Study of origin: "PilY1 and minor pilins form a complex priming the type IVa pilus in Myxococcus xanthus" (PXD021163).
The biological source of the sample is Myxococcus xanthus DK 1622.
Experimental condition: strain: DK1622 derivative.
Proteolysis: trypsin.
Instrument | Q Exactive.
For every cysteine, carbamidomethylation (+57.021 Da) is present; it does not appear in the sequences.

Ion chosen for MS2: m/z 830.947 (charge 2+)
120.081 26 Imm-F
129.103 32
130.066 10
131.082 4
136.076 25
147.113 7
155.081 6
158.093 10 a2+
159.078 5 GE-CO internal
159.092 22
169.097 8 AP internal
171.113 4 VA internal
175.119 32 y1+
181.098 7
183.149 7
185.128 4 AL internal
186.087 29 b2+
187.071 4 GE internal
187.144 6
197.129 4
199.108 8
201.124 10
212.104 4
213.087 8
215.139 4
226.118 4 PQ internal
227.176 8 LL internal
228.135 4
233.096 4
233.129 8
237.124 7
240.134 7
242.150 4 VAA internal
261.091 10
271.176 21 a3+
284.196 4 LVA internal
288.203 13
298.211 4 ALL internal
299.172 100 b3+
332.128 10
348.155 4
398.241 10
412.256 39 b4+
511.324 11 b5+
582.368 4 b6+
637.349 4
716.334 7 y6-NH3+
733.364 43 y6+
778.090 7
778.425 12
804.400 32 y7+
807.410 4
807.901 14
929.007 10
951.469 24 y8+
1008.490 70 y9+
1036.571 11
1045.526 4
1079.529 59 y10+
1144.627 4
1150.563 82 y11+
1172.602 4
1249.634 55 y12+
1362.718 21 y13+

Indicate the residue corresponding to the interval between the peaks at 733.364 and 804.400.
A residue mass of 71.037, that of alanine (A), matches the observed gap of 71.036.

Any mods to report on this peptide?
None.

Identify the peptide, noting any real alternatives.
NALLVAAGFAPQFGER
How sure: 99%

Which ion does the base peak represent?
That peak, m/z 299.172, is b3+: the first 3 residues (NAL), charge 1+.